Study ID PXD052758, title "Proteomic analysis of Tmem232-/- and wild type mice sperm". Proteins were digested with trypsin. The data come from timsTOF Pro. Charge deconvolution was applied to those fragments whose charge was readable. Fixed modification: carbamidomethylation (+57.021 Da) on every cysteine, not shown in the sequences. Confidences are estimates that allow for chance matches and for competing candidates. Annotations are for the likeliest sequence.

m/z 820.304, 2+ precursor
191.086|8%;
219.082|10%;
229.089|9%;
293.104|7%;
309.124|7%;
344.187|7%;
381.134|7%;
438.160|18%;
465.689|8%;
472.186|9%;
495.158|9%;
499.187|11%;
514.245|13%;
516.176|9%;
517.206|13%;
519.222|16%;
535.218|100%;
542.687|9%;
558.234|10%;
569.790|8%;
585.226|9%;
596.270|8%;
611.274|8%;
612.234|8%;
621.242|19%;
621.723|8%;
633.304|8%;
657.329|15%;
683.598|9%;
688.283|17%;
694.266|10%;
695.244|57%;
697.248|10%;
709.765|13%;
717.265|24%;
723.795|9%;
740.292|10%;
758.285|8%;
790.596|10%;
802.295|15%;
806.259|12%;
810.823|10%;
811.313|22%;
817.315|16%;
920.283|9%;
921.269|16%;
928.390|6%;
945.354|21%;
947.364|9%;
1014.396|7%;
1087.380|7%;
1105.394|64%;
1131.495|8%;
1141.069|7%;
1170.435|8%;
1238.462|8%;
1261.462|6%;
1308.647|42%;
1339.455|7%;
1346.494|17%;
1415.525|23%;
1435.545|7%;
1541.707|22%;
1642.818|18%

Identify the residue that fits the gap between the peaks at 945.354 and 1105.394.
A gap of 160.040 fits cysteine (C) with carbamidomethylation, residue mass 160.031.

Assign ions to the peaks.
535.218,y6
1105.394,b9
695.244,y7
717.265,b13^2+
1415.525,b13-H2O
811.313,precursor-H2O^2+
945.354,b8
621.242,b11-H2O^2+
438.160,y5
1346.494,b12
517.206,y6-H2O
558.234,b5
516.176,int(PCEE)
621.723,b11-NH3^2+
1087.380,b9-H2O
1339.455,y12

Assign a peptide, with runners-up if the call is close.
GKDPCEEECPGSSMG - near certain, 99%